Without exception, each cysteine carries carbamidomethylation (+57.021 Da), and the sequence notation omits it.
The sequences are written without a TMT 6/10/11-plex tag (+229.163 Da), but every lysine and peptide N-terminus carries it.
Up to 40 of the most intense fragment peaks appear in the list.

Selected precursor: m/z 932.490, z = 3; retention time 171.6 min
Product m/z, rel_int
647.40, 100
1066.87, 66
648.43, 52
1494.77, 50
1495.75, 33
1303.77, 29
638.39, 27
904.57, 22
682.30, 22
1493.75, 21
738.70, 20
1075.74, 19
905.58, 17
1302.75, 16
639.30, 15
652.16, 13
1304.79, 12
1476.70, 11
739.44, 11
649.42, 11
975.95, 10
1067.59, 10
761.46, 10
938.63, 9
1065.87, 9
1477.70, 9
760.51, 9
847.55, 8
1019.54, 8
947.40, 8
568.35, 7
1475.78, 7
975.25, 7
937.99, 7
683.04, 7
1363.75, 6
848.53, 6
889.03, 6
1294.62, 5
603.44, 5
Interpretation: WETTMGEASASIPTTVGSLPSSK, 0.90
Modifications: only the fixed ones
Formula: C116[13C]8H201N27[15N]2O41S
Calculated monoisotopic mass: 2794.4465 Da
Backbone bonds with an ion: 8 of 22
Taxon: Homo sapiens
Residues the ladder does not order: W1-T3, T4-A8, S9-I12, T14-V16, P20-K23
Fragment assignments: 568.35 is b8²⁺; 603.44 is y10²⁺; 647.40 is y4; 648.43 is y4+i; 652.16 is y11²⁺; 760.51 is y5; 847.55 is y6; 904.57 is y7; 975.25 is b17²⁺; 1075.74 is y20²⁺; 1302.75 is y11; 1475.78 is b12-H2O; 1493.75 is b12

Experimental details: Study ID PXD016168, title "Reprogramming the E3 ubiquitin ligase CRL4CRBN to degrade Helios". Origin (species): Homo sapiens. Recorded for this sample: run type: fraction series; strain: Jurkat; material: cells; health: T-cell acute lymphoblastic leukemia cell line; time: 4 hours; tmt channels: vehicle (DMSO) x3, ALV1 1 µM, ALV2 1 µM; fraction: 7. The proteins were cleaved with trypsin. Run on Orbitrap Fusion Lumos, fragmented with CID. Expect fragment mass errors of up to 0.5 m/z.